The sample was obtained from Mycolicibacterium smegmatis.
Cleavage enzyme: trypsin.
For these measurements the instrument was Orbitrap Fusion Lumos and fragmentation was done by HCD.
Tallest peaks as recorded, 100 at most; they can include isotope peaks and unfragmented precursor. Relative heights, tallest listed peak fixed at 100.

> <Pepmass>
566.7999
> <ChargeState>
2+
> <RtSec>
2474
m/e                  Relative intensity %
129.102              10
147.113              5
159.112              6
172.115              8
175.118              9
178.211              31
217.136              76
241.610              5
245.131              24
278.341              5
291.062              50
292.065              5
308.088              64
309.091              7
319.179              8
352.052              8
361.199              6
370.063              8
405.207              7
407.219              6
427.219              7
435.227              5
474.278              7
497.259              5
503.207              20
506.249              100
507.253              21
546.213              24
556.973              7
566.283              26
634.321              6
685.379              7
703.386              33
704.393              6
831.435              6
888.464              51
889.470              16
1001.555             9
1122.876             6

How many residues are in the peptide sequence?
It has 10 residues.

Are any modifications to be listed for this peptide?
None to report.

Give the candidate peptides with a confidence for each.
#1 MLGQGTALWR	very high, 99%

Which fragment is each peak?
y1 175.118, a2 217.136, b2 245.131, y2 361.199, y7-H2O(2+) 407.219, y3 474.278, y6-H2O 685.379, y6 703.386, y6+i 704.393, y7 831.435, y8 888.464, y8+i 889.470, y9 1001.555

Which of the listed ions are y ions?
y1, y2, y3, y6, y7, y8 and y9.

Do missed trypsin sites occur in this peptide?
No missed cleavages.

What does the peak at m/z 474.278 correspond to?
Ion y3 is the peak at m/z 474.278: the last 3 residues (LWR), charge 1+.

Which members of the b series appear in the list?
b2.